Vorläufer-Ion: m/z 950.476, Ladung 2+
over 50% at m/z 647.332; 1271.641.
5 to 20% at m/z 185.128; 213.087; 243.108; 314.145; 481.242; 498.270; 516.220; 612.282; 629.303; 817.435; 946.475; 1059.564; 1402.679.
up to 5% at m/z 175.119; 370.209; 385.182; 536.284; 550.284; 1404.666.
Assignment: IAANQMPDLEGLPPMFR
Chance of being right: 0.99
Elemental formula: C84H134N22O24S2 | Matched intensity: 96% | Backbone bonds with an ion: 10 of 16 | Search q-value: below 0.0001 | Protein: Probable periplasmic serine endoprotease DegP-like (PP_1430, Q88MY8) | Organism: Pseudomonas putida | Observed mass: 1898.937 Da | Order taken from the database: I1-A2, A3-N4, P7-D8, G11-L12, P14-F16
Fragment ions:
y11	1271.641
y5	647.332
y12	1402.679
y7	817.435
internal NQ	243.108
y9	1059.564
internal ANQ	314.145
b2	185.128
b6	629.303
internal PD	213.087
b5-NH3	481.242
b5	498.270
y8	946.475
b6-NH3	612.282
internal AANQ	385.182
y1	175.119
b4	370.209
y4	550.284

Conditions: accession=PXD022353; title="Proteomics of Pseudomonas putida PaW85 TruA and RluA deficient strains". The sample material stems from Pseudomonas putida KT2440. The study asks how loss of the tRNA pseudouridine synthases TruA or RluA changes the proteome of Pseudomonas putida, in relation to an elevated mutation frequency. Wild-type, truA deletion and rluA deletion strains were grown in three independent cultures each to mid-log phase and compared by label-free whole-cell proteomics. Cells grown in M9 glucose + casamino acids to mid-log (OD580 ~1.0); whole-cell proteome trypsin digested; label-free LC-MS/MS on Agilent 1200 nanoLC with LTQ Orbitrap XL; MaxQuant/Perseus quantification. Recorded for this sample: strain: PaW85 (KT2440 isogenic); material: whole cells; genotype: rluA deletion; medium: M9 glucose + casamino acids; time: mid-log phase. Enzymatic digestion was performed using trypsin. Analysis was carried out on LTQ Orbitrap XL.